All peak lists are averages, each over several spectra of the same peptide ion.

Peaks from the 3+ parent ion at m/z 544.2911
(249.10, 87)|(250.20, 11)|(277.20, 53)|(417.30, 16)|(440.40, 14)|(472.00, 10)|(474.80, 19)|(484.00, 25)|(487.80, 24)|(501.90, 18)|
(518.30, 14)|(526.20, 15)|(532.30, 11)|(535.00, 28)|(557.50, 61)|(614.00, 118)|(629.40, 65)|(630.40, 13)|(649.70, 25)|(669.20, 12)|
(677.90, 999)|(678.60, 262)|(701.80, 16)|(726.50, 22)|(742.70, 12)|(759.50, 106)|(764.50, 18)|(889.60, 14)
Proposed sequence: LYGALFSHLPDAQAK, probability 0.99
Calculated mass: 1629.8515 Da; Cleavages seen: 7 of 14; Taxon: Schizosaccharomyces pombe
Annotated peaks:
a2 249.10
b2 277.20
y9++ 484.00
y10++ 557.50
y11++ 614.00
y6 629.40
y6 13C 630.40
y12++ 649.70
y13++ 677.90
y14++ 759.50

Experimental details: In terms of species, the sample is from Schizosaccharomyces pombe. The technique used to fragment the peptides was CID. The fragment scans are low resolution (about ±0.5 m/z).